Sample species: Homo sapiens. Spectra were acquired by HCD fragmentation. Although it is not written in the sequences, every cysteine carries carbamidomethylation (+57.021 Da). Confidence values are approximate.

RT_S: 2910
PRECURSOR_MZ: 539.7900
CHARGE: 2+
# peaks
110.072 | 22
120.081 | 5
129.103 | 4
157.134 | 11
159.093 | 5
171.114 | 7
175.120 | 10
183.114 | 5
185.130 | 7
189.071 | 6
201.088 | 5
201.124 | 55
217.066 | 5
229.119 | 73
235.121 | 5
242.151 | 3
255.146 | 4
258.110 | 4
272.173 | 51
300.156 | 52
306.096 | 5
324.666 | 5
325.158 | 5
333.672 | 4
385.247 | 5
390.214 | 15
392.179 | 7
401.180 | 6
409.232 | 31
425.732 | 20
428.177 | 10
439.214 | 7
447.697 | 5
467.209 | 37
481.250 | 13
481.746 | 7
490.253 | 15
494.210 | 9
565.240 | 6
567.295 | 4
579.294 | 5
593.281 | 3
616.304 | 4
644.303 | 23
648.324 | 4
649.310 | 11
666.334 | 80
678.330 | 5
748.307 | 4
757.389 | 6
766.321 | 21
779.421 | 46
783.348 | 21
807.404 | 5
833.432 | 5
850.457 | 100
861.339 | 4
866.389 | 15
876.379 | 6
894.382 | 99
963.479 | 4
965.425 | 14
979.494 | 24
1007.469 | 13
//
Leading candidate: VEALQEHPR, firm
Chemical formula: C46H75N15O15
Matched intensity: 64%
Protein match: LLGL scribble cell polarity complex component 2 (LLGL2, Q6P1M3)
Residues: 191-199
Taxon: Homo sapiens
Fragment assignments: {"y1 +R": 175.120, "y2 +P": 272.173, "y3 +H": 409.232, "y5 +QE": 666.334, "y5^2+": 333.672, "y6 +L": 779.421, "y6^2+": 390.214, "y7 +A": 850.457, "y7^2+": 425.732, "y8 +E": 979.494, "y8^2+": 490.253, "b2 +VE": 229.119, "b3 +A": 300.156, "b7": 807.404, "y2-NH3": 255.146, "y5-H2O": 648.324, "y5-NH3": 649.310, "y5-H2O^2+": 324.666, "y5-NH3^2+": 325.158, "y7-NH3": 833.432, "y8-H2O^2+": 481.250, "y8-NH3^2+": 481.746, "a2": 201.124, "AL-CO internal": 157.134, "AL internal": 185.130, "EA internal": 201.088, "HP internal": 235.121, "LQ internal": 242.151, "QE internal": 258.110, "H immonium": 110.072}